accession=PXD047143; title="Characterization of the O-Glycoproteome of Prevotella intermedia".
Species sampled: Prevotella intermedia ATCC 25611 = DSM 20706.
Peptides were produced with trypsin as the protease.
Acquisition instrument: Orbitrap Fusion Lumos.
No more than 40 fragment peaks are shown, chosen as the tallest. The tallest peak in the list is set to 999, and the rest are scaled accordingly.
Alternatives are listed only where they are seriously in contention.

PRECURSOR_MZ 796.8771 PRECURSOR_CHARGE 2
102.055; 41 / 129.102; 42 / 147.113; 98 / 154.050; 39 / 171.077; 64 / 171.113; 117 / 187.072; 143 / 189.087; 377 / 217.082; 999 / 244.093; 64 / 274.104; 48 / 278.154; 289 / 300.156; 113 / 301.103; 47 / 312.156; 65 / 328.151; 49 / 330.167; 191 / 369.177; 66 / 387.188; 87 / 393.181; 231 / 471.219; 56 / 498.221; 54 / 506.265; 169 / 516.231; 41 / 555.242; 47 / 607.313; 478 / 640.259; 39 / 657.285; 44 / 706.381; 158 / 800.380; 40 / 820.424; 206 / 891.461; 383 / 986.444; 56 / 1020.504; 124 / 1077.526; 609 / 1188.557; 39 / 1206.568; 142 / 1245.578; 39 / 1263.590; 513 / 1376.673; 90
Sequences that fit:
1) SELGEGEANVTLDMK, probability 0.99
Monoisotopic mass: 1591.7400 Da; Cleavages seen: 13 of 14; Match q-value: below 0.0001; Order not fixed by the main ion series: S1-E2
Annotated peaks:
* 102.055 = E immonium
* 129.102 = y1-H2O+
* 147.113 = y1+
* 171.113 = int(LG)
* 187.072 = int(GE)
* 189.087 = a2+
* 217.082 = b2+
* 244.093 = int(GEG)
* 278.154 = y2+
* 300.156 = int(ELG)
* 312.156 = b3-H2O+
* 330.167 = b3+
* 369.177 = b4-H2O+
* 387.188 = b4+
* 393.181 = y3+
* 498.221 = b5-H2O+
* 506.265 = y4+
* 516.231 = b5+
* 555.242 = b6-H2O+
* 607.313 = y5+
* 706.381 = y6+
* 820.424 = y7+
* 891.461 = y8+
* 986.444 = b10+
* 1020.504 = y9+
* 1077.526 = y10+
* 1188.557 = y11-H2O+
* 1206.568 = y11+
* 1245.578 = y12-H2O+
* 1263.590 = y12+
* 1376.673 = y13+